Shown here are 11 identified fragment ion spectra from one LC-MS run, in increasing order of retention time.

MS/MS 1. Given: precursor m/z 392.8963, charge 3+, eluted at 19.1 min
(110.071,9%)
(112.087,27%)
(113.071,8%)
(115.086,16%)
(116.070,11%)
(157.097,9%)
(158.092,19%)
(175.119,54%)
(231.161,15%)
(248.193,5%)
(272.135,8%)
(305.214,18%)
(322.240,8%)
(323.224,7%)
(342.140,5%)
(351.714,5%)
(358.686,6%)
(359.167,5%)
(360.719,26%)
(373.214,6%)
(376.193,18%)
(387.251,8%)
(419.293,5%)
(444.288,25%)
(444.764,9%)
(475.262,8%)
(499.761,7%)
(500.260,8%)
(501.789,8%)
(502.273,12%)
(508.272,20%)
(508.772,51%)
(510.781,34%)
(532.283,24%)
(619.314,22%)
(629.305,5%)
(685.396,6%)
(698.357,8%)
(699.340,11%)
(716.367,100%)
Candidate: [TMTpro]-RPSGVSNR
Estimated confidence: 99%
Bond coverage: 7 of 7 | Order not fixed by the main ion series: none
Assignments: 175.12: y1, 376.19: y3, 475.26: y4, 532.28: y5, 619.31: y6, 716.37: y7, 358.69: y7 2+, 231.16: b1 2+, 351.71: b4 2+, 444.76: b6 2+, 501.79: b7 2+, 158.09: y1-NH3, 272.14: y2-NH3, 359.17: y3-NH3, 698.36: y7-H2O, 699.34: y7-NH3, 685.40: b4-NH3, 157.10: int GV, 112.09: imm(R-NH3), 305.21: whole tag

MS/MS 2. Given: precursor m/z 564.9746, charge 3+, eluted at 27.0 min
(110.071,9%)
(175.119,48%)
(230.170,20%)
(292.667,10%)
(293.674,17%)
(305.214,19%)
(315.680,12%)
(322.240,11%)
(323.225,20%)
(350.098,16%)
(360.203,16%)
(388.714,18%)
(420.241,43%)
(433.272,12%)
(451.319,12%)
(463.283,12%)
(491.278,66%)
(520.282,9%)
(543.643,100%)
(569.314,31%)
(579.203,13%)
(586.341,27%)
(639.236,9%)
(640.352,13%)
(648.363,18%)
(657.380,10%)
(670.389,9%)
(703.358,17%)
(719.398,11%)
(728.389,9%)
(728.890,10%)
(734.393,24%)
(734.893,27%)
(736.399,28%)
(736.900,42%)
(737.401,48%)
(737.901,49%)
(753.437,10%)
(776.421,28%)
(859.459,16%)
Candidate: [TMTpro]-GASQAGM[Oxidation]LAPGTRR
Estimated confidence: 99%
Bond coverage: 7 of 13 | From protein: Calponin-3 (CNN3, Q15417) | Organism: Homo sapiens | Order not fixed by the main ion series: G1-A2, S3-Q4, M7-L8, P10-R13
Assignments: 175.12: y1, 586.34: y5, 293.67: y5 2+, 657.38: y6, 433.27: b2, 648.36: b4, 719.40: b5, 776.42: b6, 569.31: y5-NH3, 640.35: y6-NH3, 753.44: y7-NH3, 859.46: b7-CH4SO, 543.64: precursor-CH4SO 3+, 305.21: whole tag

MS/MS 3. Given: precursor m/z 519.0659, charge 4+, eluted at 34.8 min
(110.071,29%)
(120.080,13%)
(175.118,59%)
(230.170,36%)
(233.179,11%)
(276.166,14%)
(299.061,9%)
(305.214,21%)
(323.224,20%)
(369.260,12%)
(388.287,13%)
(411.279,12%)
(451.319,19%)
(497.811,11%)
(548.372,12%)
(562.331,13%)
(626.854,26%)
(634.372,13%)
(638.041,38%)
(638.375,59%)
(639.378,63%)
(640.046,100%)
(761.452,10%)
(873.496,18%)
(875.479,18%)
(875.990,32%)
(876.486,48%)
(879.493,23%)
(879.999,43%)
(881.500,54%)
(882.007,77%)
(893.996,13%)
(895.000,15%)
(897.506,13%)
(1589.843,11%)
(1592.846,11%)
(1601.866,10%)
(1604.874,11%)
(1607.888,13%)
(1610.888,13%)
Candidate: [TMTpro]-K[TMTpro]QEEELTK[TMTpro]R
Estimated confidence: 90%
Bond coverage: 5 of 8 | From protein: UBX domain-containing protein 4 (UBXN4, Q92575) | Organism: Homo sapiens | Order not fixed by the main ion series: Q2-E3, L6-K8
Assignments: 175.12: y1, 411.28: y4 2+, 369.26: b1 2+, 497.81: b3 2+, 562.33: b4 2+, 626.85: b5 2+, 305.21: whole tag

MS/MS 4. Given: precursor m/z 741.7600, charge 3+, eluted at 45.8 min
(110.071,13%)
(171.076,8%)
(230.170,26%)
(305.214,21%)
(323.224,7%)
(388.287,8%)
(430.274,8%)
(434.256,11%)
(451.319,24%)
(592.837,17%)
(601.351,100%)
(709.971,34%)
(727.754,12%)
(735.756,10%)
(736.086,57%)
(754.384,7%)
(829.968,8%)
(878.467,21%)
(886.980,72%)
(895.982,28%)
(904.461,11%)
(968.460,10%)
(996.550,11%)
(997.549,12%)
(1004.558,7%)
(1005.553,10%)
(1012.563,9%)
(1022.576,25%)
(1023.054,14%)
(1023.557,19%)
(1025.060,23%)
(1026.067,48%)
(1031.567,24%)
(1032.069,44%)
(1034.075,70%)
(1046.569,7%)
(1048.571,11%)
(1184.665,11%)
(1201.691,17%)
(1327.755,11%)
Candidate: [TMTpro]-ELRRQVDQLTNDK[TMTpro]
Estimated confidence: 90%
Bond coverage: 4 of 12 | From protein: Vimentin (VIM, P08670) | Organism: Homo sapiens | Order not fixed by the main ion series: L2-R4, Q5-D7, Q8-D12
Assignments: 451.32: y1, 1022.58: y6, 434.26: b1, 430.27: b4 2+, 1201.69: b7, 601.35: b7 2+, 886.98: b12 2+, 1004.56: y6-H2O, 1005.55: y6-NH3, 829.97: y11-H2O 2+, 1184.67: b7-NH3, 592.84: b7-NH3 2+, 878.47: b12-NH3 2+, 735.76: precursor-H2O 3+, 736.09: precursor-NH3 3+, 305.21: whole tag

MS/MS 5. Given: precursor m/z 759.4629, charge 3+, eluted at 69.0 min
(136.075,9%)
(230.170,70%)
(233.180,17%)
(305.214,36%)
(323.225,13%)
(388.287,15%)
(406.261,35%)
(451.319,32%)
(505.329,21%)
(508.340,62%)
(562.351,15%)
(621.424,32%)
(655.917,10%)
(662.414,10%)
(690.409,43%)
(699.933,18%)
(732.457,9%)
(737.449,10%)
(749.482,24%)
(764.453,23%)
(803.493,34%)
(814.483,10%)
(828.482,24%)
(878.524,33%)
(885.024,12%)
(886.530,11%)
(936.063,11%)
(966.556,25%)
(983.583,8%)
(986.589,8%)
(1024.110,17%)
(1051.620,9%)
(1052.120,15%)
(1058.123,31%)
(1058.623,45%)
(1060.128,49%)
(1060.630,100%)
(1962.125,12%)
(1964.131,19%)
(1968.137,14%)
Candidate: [TMTpro]-TVGQLYK[TMTpro]EQLGK[TMTpro]
Estimated confidence: 99%
Bond coverage: 11 of 11 | From protein: Myosin-11 (MYH11, P35749) | Organism: Homo sapiens | Order not fixed by the main ion series: none
Assignments: 451.32: y1, 508.34: y2, 621.42: y3, 749.48: y4, 878.52: y5, 655.92: y6 2+, 737.45: y7 2+, 886.53: y10 2+, 936.06: y11 2+, 406.26: b1, 505.33: b2, 562.35: b3, 690.41: b4, 803.49: b5, 966.56: b6, 699.93: b7 2+, 764.45: b8 2+, 828.48: b9 2+, 885.02: b10 2+, 732.46: y4-NH3, 662.41: a4, 136.08: imm(Y), 305.21: whole tag

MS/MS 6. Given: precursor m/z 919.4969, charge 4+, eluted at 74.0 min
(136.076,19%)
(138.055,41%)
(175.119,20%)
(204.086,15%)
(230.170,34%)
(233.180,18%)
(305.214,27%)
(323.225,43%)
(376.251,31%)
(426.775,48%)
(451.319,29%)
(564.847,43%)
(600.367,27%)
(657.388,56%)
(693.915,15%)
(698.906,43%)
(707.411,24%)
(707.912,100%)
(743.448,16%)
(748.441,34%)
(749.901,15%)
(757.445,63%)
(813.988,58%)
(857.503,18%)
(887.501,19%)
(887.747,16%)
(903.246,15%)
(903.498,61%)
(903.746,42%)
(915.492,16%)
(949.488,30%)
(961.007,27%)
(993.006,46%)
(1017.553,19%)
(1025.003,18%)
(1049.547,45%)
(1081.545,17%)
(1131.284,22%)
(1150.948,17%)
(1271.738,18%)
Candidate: [TMTpro]-K[TMTpro]DLYANTVLSGGTTM[Oxidation]YPGIADRM[Oxidation]QK[TMTpro]
Estimated confidence: 90%
Bond coverage: 10 of 24 | Order not fixed by the main ion series: K1-D2, L3-Y4, G11-M15, Y16-Q24
Assignments: 451.32: y1, 749.90: y10 2+, 1025.00: y16 2+, 1081.55: y17 2+, 426.78: b2 2+, 564.85: b4 2+, 600.37: b5 2+, 657.39: b6 2+, 707.91: b7 2+, 757.45: b8 2+, 813.99: b9 2+, 857.50: b10 2+, 1271.74: y9-CH4SO, 993.01: y16-CH4SO 2+, 1049.55: y17-CH4SO 2+, 698.91: b7-H2O 2+, 748.44: b8-H2O 2+, 903.50: precursor-CH4SO 4+, 136.08: imm(Y), 305.21: whole tag, 903.75: precursor-CH4SO 4+ 13C

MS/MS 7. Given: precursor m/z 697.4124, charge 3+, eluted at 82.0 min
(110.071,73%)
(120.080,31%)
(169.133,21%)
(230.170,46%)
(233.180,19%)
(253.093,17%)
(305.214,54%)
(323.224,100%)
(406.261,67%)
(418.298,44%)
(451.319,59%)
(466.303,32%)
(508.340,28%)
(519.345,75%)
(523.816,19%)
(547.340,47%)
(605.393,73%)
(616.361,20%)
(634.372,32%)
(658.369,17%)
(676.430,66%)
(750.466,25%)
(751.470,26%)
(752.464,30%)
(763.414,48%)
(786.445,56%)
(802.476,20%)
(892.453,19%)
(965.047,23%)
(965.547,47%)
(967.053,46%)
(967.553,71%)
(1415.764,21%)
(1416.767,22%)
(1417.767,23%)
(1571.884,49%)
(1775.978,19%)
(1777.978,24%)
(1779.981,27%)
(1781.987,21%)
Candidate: [TMTpro]-TIPWLEDRVPQK[TMTpro]
Estimated confidence: 99%
Bond coverage: 8 of 11 | From protein: Alpha-actinin-4 (ACTN4, O43707) | Organism: Homo sapiens | Order not fixed by the main ion series: P3-W4, L5-E6, P10-Q11
Assignments: 451.32: y1, 676.43: y3, 466.30: y5 2+, 523.82: y6 2+, 1571.88: y10, 786.45: y10 2+, 406.26: b1, 519.35: b2, 802.48: b4, 658.37: b8 2+, 305.21: whole tag

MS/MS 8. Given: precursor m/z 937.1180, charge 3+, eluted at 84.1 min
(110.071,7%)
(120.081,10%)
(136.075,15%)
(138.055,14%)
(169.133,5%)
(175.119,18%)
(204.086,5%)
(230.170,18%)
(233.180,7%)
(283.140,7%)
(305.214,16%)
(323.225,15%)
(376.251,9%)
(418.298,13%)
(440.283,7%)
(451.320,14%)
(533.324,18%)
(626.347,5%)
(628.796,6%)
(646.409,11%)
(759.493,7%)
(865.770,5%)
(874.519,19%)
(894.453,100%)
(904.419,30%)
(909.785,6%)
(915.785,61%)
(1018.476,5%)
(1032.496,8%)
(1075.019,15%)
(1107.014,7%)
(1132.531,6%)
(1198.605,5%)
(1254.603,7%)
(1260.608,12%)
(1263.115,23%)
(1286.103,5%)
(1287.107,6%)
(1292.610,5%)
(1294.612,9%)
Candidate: [TMTpro]-LDILDTAGQEEFGAM[Oxidation]REQYM[Oxidation]R
Estimated confidence: 90%
Bond coverage: 6 of 20 | Order not fixed by the main ion series: T6-M20
Assignments: 175.12: y1, 418.30: b1, 533.32: b2, 646.41: b3, 759.49: b4, 874.52: b5, 915.79: precursor-CH4SO 3+, 120.08: imm(F), 136.08: imm(Y), 305.21: whole tag

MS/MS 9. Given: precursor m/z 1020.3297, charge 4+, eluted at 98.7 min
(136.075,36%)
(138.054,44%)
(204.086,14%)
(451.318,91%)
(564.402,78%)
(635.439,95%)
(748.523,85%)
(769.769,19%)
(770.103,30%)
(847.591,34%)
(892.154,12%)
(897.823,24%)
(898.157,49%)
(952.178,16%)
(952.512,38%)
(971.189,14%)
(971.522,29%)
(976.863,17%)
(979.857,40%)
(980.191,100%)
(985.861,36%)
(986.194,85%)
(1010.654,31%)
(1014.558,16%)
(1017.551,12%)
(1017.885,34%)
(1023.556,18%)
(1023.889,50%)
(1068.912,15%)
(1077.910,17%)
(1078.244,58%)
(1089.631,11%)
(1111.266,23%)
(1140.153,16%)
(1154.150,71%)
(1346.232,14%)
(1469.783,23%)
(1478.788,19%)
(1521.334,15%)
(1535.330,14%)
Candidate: [TMTpro]-EVVPRPRPGVTEATITGLEPGTEYTIYVIALK[TMTpro]
Estimated confidence: 90%
Bond coverage: 11 of 31 | From protein: Fibronectin (FN1, P02751) | Organism: Homo sapiens | Order not fixed by the main ion series: E1-L18, P20-E23
Assignments: 451.32: y1, 564.40: y2, 635.44: y3, 748.52: y4, 847.59: y5, 1010.65: y6, 1089.63: b18 2+, 1154.15: b19 2+, 769.77: b19 3+, 1346.23: b23 2+, 897.82: b23 3+, 952.18: b24 3+, 985.86: b25 3+, 1023.56: b26 3+, 1077.91: b27 3+, 1469.78: b25-NH3 2+, 136.08: imm(Y), 770.10: b19 3+ 13C, 898.16: b23 3+ 13C, 952.51: b24 3+ 13C, 986.19: b25 3+ 13C, 1023.89: b26 3+ 13C, 1078.24: b27 3+ 13C

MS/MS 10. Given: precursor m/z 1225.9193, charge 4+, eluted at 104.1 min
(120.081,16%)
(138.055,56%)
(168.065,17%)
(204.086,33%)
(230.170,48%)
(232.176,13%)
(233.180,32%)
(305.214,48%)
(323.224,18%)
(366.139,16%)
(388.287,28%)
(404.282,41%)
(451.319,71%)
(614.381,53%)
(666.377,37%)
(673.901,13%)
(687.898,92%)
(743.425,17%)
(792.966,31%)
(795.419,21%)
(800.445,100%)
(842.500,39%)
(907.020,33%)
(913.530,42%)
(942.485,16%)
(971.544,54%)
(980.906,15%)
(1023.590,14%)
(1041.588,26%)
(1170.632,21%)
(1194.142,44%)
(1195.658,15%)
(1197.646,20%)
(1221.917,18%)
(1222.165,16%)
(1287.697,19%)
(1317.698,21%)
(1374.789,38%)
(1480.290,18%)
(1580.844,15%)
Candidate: [TMTpro]-VFDEFK[TMTpro]PLVEEPQNLIK[TMTpro]QNC[Carbamidomethyl]ELFEQLGEYK[TMTpro]
Estimated confidence: 99%
Bond coverage: 17 of 29 | From protein: Albumin (ALB, P02768) | Organism: Homo sapiens | Order not fixed by the main ion series: F2-D3, P7-L8, P12-L22
Assignments: 451.32: y1, 614.38: y2, 743.43: y3, 800.45: y4, 913.53: y5, 1041.59: y6, 1170.63: y7, 1317.70: y8, 1480.29: y19 2+, 404.28: b1, 666.38: b3, 795.42: b4, 942.49: b5, 1374.79: b6, 687.90: b6 2+, 792.97: b8 2+, 842.50: b9 2+, 907.02: b10 2+, 971.54: b11 2+, 120.08: imm(F), 305.21: whole tag

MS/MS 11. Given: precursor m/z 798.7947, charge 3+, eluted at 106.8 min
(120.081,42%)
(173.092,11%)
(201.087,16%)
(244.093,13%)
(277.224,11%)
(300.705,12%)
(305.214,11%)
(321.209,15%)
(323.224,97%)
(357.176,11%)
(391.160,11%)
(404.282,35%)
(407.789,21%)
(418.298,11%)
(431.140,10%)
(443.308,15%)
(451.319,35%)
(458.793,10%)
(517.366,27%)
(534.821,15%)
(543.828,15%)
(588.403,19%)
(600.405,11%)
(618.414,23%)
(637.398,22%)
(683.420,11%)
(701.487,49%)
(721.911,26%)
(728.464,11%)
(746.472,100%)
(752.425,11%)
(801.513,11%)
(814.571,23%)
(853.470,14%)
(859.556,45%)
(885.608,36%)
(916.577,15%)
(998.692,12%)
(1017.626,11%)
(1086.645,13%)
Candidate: [TMTpro]-ILGILALIDEGETDWK[TMTpro]
Estimated confidence: 99%
Bond coverage: 10 of 15 | From protein: Inorganic pyrophosphatase 2, mitochondrial (PPA2, Q9H2U2) | Organism: Homo sapiens | Order not fixed by the main ion series: L2-G3, I8-E12
Assignments: 451.32: y1, 637.40: y2, 752.43: y3, 853.47: y4, 418.30: b1, 588.40: b3, 701.49: b4, 814.57: b5, 885.61: b6, 998.69: b7, 431.14: int DEGE, 305.21: whole tag

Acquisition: Organism(s): Homo sapiens. Digestion was done with trypsin. Fragment spectra were generated by HCD and measured on Orbitrap Exploris 480.